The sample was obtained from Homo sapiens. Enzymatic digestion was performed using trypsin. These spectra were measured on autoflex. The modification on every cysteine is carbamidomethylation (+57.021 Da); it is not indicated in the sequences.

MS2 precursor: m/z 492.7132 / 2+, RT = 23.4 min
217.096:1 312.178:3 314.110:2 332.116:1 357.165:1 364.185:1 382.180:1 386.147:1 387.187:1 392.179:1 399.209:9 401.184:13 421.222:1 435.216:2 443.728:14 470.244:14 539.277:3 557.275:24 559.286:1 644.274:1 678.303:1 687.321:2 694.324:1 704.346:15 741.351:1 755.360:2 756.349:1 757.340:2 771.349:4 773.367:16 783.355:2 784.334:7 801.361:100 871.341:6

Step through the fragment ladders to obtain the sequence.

The 2+ precursor ion, m/z 492.7132, has neutral mass 983.412 Da.

From a start of water plus a proton (19.018), the y ions read from the C-terminal end:
y2 312.178: +293.160 = a gap, perhaps H + R
y3 399.209: +87.031 = S
y4 470.244: +71.035 = A
y5 557.275: +87.031 = S
y6 704.346: +147.071 = F
y7 871.341: +166.995 = S(+79.97)
Whole peptide (MH+) minus the last y ion: 113.08 = L/I

So far the sequence reads LS(ph)FSAS[293.160 Da], with masses in place of the unread parts. L = Leu or Ile.

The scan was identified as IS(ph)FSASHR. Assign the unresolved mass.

293.160 Da is HR, whose residues add up to 293.160.
Peptide mass: 983.423 Da (calculated).

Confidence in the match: confident, 99%
Fragment ions:
- 557.275: y5
- 773.367: y7-H3PO4
- 704.346: y6
- 470.244: y4
- 443.728: prec-H3PO4^2
- 399.209: y3
- 871.341: y7
- 312.178: y2
- 687.321: y6-NH3
- 387.187: y7-H3PO4^2
- 382.180: y3-NH3